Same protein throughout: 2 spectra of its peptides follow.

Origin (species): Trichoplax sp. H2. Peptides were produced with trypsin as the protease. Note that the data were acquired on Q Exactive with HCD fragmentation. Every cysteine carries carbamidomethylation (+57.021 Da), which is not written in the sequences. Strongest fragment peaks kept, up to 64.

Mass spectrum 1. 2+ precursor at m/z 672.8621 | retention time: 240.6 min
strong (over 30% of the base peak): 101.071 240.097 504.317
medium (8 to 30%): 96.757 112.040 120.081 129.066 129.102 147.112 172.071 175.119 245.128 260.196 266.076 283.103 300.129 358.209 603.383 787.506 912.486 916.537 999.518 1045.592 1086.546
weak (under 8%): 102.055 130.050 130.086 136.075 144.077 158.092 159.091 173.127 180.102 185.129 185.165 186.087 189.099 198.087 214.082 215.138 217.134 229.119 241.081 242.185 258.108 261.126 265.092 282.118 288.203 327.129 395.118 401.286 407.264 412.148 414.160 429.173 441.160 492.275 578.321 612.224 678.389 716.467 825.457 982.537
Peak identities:
  147.112 y1+
  260.196 y2+
  407.264 y3+
  504.317 y4+
  603.383 y5+
  716.467 y6+
  787.506 y7+
  1045.592 y9+
  172.071 b2+
  300.129 b3+
  429.173 b4+
  129.102 y1-H2O+
  130.086 y1-NH3+
  242.185 y2-H2O+
  578.321 y10-H2O++
  282.118 b3-H2O+
  283.103 b3-NH3+
  412.148 b4-NH3+
  612.224 b6-NH3+
  144.077 a2+
  158.092 internal GQ-CO
  185.129 internal AL
  186.087 internal GQ
  217.134 internal PF-CO
  240.097 internal QE-H2O
  245.128 internal PF
  258.108 internal QE
  358.209 internal PFL
  101.071 imm(Q)
  102.055 imm(E)
  120.081 imm(F)
Leading candidate: NGQEEALVPFLK, high

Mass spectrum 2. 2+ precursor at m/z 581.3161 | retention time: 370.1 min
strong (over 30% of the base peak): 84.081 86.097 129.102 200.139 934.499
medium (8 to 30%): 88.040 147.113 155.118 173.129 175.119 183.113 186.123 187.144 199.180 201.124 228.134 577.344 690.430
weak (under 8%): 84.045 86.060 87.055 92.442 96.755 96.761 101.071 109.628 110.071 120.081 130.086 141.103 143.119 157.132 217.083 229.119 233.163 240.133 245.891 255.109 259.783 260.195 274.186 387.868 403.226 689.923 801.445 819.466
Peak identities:
  175.119 y1+
  274.186 y2+
  577.344 y5+
  690.430 y6+
  819.466 y7+
  934.499 y8+
  228.134 b2+
  87.055 a1+
  200.139 a2+
  201.124 internal ID-CO
  229.119 internal ID
  84.045 imm(E-H2O)
  86.097 imm(L/I)
  88.040 imm(D)
  120.081 imm(F)
Leading candidate: NIDELGVFVR, high

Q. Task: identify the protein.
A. Cytosol aminopeptidase domain-containing protein (TRIADDRAFT_28416, B3S3I1, Trichoplax adhaerens).

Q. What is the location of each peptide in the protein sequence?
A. NIDELGVFVR (78-87), NGQEEALVPFLK (88-99).

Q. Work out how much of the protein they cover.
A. 22 of 445 residues; coverage 5%.